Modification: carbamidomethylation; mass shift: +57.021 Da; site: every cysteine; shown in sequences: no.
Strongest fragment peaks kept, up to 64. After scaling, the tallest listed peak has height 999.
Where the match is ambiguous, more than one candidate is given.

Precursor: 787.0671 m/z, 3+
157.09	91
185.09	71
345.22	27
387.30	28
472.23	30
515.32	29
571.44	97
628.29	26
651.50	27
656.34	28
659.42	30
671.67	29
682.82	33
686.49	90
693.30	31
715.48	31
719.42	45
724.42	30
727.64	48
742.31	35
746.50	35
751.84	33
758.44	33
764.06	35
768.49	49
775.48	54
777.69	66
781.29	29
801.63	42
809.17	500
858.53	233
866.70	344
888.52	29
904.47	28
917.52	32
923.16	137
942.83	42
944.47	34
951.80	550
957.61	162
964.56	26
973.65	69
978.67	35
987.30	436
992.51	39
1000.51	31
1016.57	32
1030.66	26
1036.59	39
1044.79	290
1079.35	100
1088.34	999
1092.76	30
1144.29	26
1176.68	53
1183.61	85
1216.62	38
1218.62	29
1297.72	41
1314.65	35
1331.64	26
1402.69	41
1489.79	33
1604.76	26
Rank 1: ALSDAGIDYRNPEVGDDVALLR (0.99)
Elemental formula: C101H163N29O36 | Calculated monoisotopic mass: 2358.1816 Da | Precursor error: -0.9 ppm | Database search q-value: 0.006 | Cleavage: one end was not made by the enzyme | Residues the ladder does not order: A1-L2, P12-E13, A19-L20, L21-R22
Peak labels: 157.09 [a2 or y1-H2O], 185.09 [b2], 387.30 [b4], 472.23 [y4], 515.32 [b6], 571.44 [y5], 686.49 [y6], 727.64 [y13++], 801.63 [y7], 809.17 [y14++], 858.53 [y8], 866.70 [y15++], 888.52 [b9-H2O], 923.16 [y16++], 944.47 [b18++], 951.80 [y17++], 957.61 [y9], 987.30 [y18++], 1036.59 [b20++], 1044.79 [y19++], 1079.35 [y20-H2O++], 1088.34 [y20++], 1176.68 [b11], 1183.61 [y11], 1297.72 [y12], 1402.69 [b13]

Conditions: Cleaved with trypsin. The experiment used Orbitrap Fusion Lumos as its mass spectrometer. Fragments were measured at unit resolution, so match them within 0.5 m/z.